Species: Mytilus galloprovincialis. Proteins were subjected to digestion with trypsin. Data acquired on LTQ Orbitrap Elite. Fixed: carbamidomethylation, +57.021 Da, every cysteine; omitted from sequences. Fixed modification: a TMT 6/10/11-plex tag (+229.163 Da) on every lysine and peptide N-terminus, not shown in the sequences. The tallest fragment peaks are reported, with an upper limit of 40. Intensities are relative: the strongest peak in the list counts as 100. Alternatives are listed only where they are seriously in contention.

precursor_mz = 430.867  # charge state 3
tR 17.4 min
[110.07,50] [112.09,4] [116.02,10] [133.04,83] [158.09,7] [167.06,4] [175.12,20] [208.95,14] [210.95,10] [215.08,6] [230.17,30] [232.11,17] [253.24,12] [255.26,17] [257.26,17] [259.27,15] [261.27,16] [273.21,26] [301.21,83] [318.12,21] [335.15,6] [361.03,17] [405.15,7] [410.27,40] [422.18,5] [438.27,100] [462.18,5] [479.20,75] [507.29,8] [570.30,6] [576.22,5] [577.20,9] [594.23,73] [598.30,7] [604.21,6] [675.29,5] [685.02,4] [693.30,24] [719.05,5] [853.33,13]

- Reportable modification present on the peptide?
  No, none to report.

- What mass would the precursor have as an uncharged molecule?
  M = (m/z − 1.00728) × 3 = 1289.579 Da.

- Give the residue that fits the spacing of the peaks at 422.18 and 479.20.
  gap=57.02; residue=glycine (G); residue mass=57.02

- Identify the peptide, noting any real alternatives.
  1. AHCVDGSCR: 0.99

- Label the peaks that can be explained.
  110.07 (immonium H) | 112.09 (immonium R-NH3) | 133.04 (immonium C(cam)) | 158.09 (y1-NH3) | 175.12 (y1) | 230.17 (whole tag) | 273.21 (a1) | 301.21 (b1) | 318.12 (y2-NH3) | 335.15 (y2) | 405.15 (y3-NH3) | 410.27 (a2) | 422.18 (y3) | 438.27 (b2) | 462.18 (y4-NH3) | 479.20 (y4) | 570.30 (a3) | 576.22 (y5-H2O) | 577.20 (y5-NH3) | 594.23 (y5) | 598.30 (b3) | 675.29 (y6-H2O) | 693.30 (y6) | 853.33 (y7)

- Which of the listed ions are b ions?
  b1, b2 and b3.

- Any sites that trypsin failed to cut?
  Zero missed sites.